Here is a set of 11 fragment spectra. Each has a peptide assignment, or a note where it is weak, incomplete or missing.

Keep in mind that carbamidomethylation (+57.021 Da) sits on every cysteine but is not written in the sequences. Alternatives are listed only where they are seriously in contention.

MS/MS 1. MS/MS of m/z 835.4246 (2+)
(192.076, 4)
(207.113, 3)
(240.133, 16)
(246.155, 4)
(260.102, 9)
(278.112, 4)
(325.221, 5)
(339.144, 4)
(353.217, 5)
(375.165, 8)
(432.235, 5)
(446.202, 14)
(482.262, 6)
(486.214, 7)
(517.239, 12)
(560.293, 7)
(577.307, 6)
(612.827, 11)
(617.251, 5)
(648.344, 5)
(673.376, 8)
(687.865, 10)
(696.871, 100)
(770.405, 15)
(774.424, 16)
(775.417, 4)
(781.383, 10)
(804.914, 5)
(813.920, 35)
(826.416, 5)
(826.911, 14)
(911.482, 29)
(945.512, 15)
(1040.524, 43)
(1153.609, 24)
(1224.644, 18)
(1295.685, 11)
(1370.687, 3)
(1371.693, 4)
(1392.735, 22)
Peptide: (+43.01)-SFPAAIEHTIQWAR
Confidence: very high, 99%
Monoisotopic mass: 1668.8372 Da
Precursor error: -1.6 ppm
Peaks accounted for:
| m/z | ion |
|---|---|
| 240.13 | int. PAA |
| 246.16 | y2 |
| 260.10 | b2-H2O |
| 278.11 | b2 |
| 353.22 | int. PAAI |
| 375.17 | b3 |
| 432.24 | y3 |
| 446.20 | b4 |
| 482.26 | int. PAAIE |
| 517.24 | b5 |
| 560.29 | y4 |
| 577.31 | y9++ |
| 612.83 | y10++ |
| 648.34 | y11++ |
| 673.38 | y5 |
| 687.87 | y12-H2O++ |
| 696.87 | y12++ |
| 770.41 | y13++ |
| 774.42 | y6 |
| 826.42 | parent-H2O++ |
| 826.91 | parent-NH3++ |
| 911.48 | y7 |
| 1040.52 | y8 |
| 1153.61 | y9 |
| 1224.64 | y10 |
| 1295.69 | y11 |
| 1392.74 | y12 |

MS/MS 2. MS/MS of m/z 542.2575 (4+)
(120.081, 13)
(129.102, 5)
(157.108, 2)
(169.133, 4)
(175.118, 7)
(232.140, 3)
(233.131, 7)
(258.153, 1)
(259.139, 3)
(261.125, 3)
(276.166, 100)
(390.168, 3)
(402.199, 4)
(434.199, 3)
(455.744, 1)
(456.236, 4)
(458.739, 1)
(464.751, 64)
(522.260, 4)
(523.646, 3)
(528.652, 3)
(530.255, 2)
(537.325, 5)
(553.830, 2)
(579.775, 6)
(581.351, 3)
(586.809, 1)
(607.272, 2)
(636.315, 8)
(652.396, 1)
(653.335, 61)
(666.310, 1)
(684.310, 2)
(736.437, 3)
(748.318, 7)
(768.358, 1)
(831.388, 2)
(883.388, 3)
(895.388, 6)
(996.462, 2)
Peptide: M(+15.99)LEKDDFLDDPGLRNDTR
Confidence: very high, 99%
Monoisotopic mass: 2165.0059 Da
Precursor error: -2.3 ppm
Peaks accounted for:
| m/z | ion |
|---|---|
| 120.08 | immonium F |
| 157.11 | y1-H2O |
| 175.12 | y1 |
| 233.13 | a2 |
| 258.15 | y2-H2O |
| 259.14 | y2-NH3 |
| 261.13 | b2 |
| 276.17 | y2 |
| 390.17 | b3 |
| 455.74 | y8-H2O++ |
| 456.24 | y8-NH3++ |
| 464.75 | y8++ |
| 522.26 | y9++ |
| 579.78 | y10++ |
| 636.32 | y11++ |
| 653.34 | int. PGLRND |
| 748.32 | b6 |
| 831.39 | b14++ |
| 895.39 | b7 |
| 996.46 | b17++ |

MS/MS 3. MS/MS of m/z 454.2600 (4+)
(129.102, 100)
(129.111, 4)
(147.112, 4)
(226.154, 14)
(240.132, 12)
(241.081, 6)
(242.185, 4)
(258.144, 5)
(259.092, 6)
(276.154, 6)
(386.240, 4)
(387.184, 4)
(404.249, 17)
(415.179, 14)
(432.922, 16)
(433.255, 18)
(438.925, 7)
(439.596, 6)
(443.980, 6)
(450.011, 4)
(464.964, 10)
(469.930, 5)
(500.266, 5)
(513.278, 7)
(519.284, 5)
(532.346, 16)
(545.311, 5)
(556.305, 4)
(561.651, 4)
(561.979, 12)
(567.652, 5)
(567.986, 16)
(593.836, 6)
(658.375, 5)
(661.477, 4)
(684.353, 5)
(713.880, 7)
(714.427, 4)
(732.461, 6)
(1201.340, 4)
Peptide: IKEEPKEEVTVKKEK
Confidence: very high, 99%
Monoisotopic mass: 1813.0197 Da
Precursor error: -4.8 ppm
Peaks accounted for:
| m/z | ion |
|---|---|
| 129.10 | y1-H2O |
| 147.11 | y1 |
| 242.19 | b2 |
| 258.14 | y2-H2O |
| 276.15 | y2 |
| 386.24 | y3-H2O |
| 387.18 | int. KEE |
| 404.25 | y3 |
| 438.93 | y11+++ |
| 500.27 | b4 |
| 532.35 | y4 |
| 545.31 | y9++ |
| 567.65 | y14+++ |
| 684.35 | int. PKEEVT |
| 732.46 | y6 |

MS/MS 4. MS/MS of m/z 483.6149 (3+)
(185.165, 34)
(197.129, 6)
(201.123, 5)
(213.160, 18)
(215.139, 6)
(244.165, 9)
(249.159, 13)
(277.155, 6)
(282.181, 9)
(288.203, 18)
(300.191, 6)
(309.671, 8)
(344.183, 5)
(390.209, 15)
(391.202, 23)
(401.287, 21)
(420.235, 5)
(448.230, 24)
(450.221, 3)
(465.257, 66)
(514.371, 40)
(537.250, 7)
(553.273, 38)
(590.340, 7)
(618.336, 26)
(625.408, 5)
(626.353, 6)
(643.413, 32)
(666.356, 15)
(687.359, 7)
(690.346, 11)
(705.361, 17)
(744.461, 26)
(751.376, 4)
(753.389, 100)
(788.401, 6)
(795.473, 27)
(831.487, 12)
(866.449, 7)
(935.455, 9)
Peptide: (+42.01)-RYQKSTELLIR
Confidence: high, 90%
Other candidates: RYQK(+42.01)STELLIR, very low, 10%
Monoisotopic mass: 1447.8147 Da
Precursor error: +5.6 ppm
Peaks accounted for (first sequence):
| m/z | ion |
|---|---|
| 288.20 | y2 |
| 309.67 | b4++ |
| 344.18 | b5-H2O++ |
| 401.29 | y3 |
| 514.37 | y4 |
| 590.34 | a4 |
| 618.34 | b4 |
| 625.41 | y5-H2O |
| 643.41 | y5 |
| 687.36 | b5-H2O |
| 705.36 | b5 |
| 744.46 | y6 |
| 788.40 | b6-H2O |
| 831.49 | y7 |
| 935.46 | b7 |

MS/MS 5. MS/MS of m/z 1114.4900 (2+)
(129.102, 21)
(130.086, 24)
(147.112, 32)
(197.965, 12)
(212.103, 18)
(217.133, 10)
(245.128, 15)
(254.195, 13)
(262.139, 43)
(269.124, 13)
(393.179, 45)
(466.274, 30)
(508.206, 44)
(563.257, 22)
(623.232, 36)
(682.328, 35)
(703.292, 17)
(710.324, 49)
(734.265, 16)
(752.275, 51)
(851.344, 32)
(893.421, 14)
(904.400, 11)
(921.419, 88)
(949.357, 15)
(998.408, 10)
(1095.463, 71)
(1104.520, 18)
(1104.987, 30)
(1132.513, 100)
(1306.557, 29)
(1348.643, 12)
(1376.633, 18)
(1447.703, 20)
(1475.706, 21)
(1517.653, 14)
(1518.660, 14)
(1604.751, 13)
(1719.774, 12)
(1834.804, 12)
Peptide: ERYNFPNPNPFVEDDMDK via the M+1 peak
Confidence: high, 90%
Monoisotopic mass: 2225.9688 Da
Peaks accounted for:
| m/z | ion |
|---|---|
| 129.10 | y1-H2O |
| 130.09 | y1-NH3 |
| 147.11 | y1 |
| 212.10 | int. PN |
| 217.13 | int. FP-CO |
| 245.13 | int. FP |
| 262.14 | y2 |
| 269.12 | b2-NH3 |
| 393.18 | y3 |
| 508.21 | y4 |
| 563.26 | b4 |
| 623.23 | y5 |
| 682.33 | a5 |
| 703.29 | int. PFVEDD |
| 710.32 | b5 |
| 734.27 | y6-H2O |
| 752.28 | y6 |
| 851.34 | y7 |
| 893.42 | a7 |
| 904.40 | b7-NH3 |
| 921.42 | b7 |
| 998.41 | y8 |
| 1095.46 | y9 |
| 1104.52 | a9 |
| 1104.99 | parent-H2O++ |
| 1132.51 | b9 |
| 1306.56 | y11 |
| 1348.64 | a11 |
| 1376.63 | b11 |
| 1447.70 | a12 |
| 1475.71 | b12 |
| 1517.65 | y13 |
| 1518.66 | y13 M+1 |
| 1604.75 | b13 |
| 1719.77 | b14 |
| 1834.80 | b15 |

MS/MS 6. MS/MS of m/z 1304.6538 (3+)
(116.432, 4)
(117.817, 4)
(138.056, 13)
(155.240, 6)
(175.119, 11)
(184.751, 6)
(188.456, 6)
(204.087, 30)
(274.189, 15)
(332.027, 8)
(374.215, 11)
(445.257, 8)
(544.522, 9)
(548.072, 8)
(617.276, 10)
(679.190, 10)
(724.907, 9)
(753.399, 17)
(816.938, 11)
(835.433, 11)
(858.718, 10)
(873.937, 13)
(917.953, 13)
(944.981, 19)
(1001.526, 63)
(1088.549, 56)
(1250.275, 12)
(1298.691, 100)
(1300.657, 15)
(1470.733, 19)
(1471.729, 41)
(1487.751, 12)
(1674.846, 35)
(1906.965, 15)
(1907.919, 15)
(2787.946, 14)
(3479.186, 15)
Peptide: QTIAHQQQQLTNLQMAAVTMGFGDPLSPLQSMAAQR via the M+1 peak
Confidence: moderate, 75%
Peaks accounted for:
| m/z | ion |
|---|---|
| 175.12 | y1 |
| 374.22 | y3 |
| 445.26 | y4 |
| 816.94 | b14++ |
| 873.94 | b15-NH3++ |
| 917.95 | b16++ |
| 944.98 | b17-NH3++ |
| 1001.53 | y9 |
| 1088.55 | y10 |
| 1298.69 | y12 |
| 1470.73 | y14 |
| 1471.73 | y14 M+1 |
| 1487.75 | b13-NH3 |
| 1674.85 | y16 |

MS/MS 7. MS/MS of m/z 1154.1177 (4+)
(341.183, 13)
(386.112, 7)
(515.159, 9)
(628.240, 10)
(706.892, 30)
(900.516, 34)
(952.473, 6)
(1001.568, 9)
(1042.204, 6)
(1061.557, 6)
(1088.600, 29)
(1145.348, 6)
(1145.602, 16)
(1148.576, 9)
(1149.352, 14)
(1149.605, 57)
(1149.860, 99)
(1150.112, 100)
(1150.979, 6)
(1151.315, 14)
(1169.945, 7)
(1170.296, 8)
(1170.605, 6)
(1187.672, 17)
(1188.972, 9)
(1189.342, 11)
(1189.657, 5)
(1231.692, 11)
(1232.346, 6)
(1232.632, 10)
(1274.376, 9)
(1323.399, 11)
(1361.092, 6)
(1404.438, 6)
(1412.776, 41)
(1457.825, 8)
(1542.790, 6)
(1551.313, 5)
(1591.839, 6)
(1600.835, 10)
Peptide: QNCELFEQLGEYKFQNALLVRYTKKVPQVSTPTLVEVSR via the M+1 peak
Confidence: high, 85%
Monoisotopic mass: 4611.4159 Da
Peaks accounted for:
| m/z | ion |
|---|---|
| 386.11 | b3-NH3 |
| 515.16 | b4-NH3 |
| 628.24 | b5-NH3 |
| 706.89 | y13++ |
| 900.52 | y8 |
| 1001.57 | y9 |
| 1088.60 | y10 |
| 1149.35 | parent-H2O++++ |
| 1149.61 | parent-NH3++++ |
| 1149.86 | parent-NH3++++ M+1 |
| 1150.11 | parent-NH3++++ M+2 |
| 1150.98 | y30+++ |
| 1151.32 | y30+++ M+1 |
| 1187.67 | y11 |
| 1274.38 | y33+++ |
| 1323.40 | y34+++ |
| 1361.09 | y35+++ |
| 1412.78 | y13 |
| 1542.79 | b25-NH3++ |
| 1551.31 | b25++ |
| 1591.84 | b26-H2O++ |
| 1600.84 | b26++ |

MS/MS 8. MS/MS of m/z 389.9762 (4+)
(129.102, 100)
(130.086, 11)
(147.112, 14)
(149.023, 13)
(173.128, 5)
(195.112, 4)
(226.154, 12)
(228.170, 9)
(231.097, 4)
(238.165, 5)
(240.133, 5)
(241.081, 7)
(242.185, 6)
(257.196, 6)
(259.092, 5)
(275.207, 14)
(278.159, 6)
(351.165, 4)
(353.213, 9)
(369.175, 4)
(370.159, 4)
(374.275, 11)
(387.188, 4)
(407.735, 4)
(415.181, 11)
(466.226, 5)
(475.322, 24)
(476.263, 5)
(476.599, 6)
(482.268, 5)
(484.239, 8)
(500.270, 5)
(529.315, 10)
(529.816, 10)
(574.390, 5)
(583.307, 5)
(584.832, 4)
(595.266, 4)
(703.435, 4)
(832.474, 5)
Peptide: IKEEPKEEVTVKK
Confidence: very high, 99%
Monoisotopic mass: 1555.8821 Da
Precursor error: -4.1 ppm
Peaks accounted for:
| m/z | ion |
|---|---|
| 129.10 | y1-H2O |
| 130.09 | y1-NH3 |
| 147.11 | y1 |
| 238.17 | y4++ |
| 242.19 | b2 |
| 257.20 | y2-H2O |
| 275.21 | y2 |
| 278.16 | y7+++ |
| 353.21 | y9+++ |
| 369.18 | int. KEE-H2O |
| 374.28 | y3 |
| 387.19 | int. KEE |
| 407.74 | y7-H2O++ |
| 475.32 | y4 |
| 484.24 | int. KEEP |
| 500.27 | b4 |
| 529.32 | y9++ |
| 529.82 | y9++ M+1 |
| 574.39 | y5 |
| 583.31 | b10-H2O++ |
| 584.83 | y10-H2O++ |
| 703.44 | y6 |
| 832.47 | y7 |

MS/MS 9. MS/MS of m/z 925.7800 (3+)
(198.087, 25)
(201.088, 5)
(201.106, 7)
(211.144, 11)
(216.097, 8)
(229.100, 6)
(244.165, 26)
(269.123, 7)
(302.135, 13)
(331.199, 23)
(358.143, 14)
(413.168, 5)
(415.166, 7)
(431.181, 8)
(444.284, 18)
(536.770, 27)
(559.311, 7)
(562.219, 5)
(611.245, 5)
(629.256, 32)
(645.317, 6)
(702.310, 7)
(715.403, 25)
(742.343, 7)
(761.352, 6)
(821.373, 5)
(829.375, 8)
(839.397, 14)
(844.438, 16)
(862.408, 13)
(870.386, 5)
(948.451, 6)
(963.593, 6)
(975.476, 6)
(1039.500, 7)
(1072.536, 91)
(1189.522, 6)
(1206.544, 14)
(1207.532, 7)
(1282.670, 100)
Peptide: TAEEMKATESGAQSAPLPMEGVDISPK via the M+1 peak
Confidence: high, 90%
Monoisotopic mass: 2773.3150 Da
Peaks accounted for:
| m/z | ion |
|---|---|
| 198.09 | int. QS-H2O |
| 201.09 | int. AE |
| 201.11 | int. PM-CO |
| 211.14 | int. PL |
| 216.10 | int. QS |
| 229.10 | int. PM |
| 244.17 | y2 |
| 302.14 | b3 |
| 331.20 | y3 |
| 358.14 | int. PME |
| 413.17 | b4-H2O |
| 415.17 | int. PMEG |
| 431.18 | b4 |
| 444.28 | y4 |
| 536.77 | y10++ |
| 559.31 | y5 |
| 562.22 | b5 |
| 702.31 | b14-H2O++ |
| 715.40 | y7 |
| 761.35 | b7 |
| 844.44 | y8 |
| 862.41 | b8 |
| 948.45 | y19-NH3++ |
| 975.48 | y9 |
| 1072.54 | y10 |
| 1189.52 | b12-NH3 |
| 1206.54 | b12 |
| 1282.67 | y12 |

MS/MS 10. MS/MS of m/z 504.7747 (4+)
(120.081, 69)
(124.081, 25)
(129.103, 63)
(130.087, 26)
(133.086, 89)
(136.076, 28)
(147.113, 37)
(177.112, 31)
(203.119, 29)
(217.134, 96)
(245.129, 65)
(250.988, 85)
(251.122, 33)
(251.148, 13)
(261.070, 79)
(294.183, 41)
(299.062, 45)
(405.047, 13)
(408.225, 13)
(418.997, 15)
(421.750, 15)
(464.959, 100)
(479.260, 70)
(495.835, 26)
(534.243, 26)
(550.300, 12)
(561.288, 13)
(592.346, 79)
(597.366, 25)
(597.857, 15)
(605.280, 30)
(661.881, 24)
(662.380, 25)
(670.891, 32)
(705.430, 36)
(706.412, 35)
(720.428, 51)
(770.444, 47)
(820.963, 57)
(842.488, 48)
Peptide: PFMTGAAEQIKHILANFK
Confidence: very high, 99%
Monoisotopic mass: 2015.0663 Da
Precursor error: +1.7 ppm
Peaks accounted for:
| m/z | ion |
|---|---|
| 120.08 | immonium F |
| 129.10 | y1-H2O |
| 130.09 | y1-NH3 |
| 147.11 | y1 |
| 217.13 | a2 |
| 245.13 | b2 |
| 294.18 | y2 |
| 408.23 | y3 |
| 421.75 | y7++ |
| 479.26 | y4 |
| 534.24 | b5 |
| 592.35 | y5 |
| 597.86 | y10-NH3++ |
| 605.28 | b6 |
| 661.88 | y11-H2O++ |
| 662.38 | y11-NH3++ |
| 670.89 | y11++ |
| 705.43 | y6 |
| 706.41 | y12++ |
| 770.44 | y14++ |
| 820.96 | y15++ |
| 842.49 | y7 |

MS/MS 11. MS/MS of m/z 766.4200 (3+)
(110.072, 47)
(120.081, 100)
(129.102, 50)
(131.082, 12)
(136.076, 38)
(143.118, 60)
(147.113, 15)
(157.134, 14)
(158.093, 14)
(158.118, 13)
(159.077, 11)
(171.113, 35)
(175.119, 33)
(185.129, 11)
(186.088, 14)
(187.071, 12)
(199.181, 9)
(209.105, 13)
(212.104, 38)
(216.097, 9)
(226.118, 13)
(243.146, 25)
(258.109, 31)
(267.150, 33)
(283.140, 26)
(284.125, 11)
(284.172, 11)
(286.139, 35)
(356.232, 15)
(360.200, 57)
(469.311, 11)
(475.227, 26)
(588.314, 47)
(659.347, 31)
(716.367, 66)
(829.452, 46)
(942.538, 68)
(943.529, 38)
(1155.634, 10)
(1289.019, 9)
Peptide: NKILTATVDN(+0.98)ANVLLQIDNAR
Confidence: moderate, 70%
Other candidates: NKILTATVDNAN(+0.98)VLLQIDNAR, very low, 25%
Peaks accounted for (first sequence):
| m/z | ion |
|---|---|
| 158.09 | y1-NH3 |
| 175.12 | y1 |
| 226.12 | b2-NH3 |
| 243.15 | b2 |
| 356.23 | b3 |
| 360.20 | y3 |
| 469.31 | b4 |
| 475.23 | y4 |
| 588.31 | y5 |
| 716.37 | y6 |
| 829.45 | y7 |
| 942.54 | y8 |
| 1155.63 | y10 |

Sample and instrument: The sample was prepared from Homo sapiens. Digestion was done with trypsin. Fragmentation was carried out by HCD.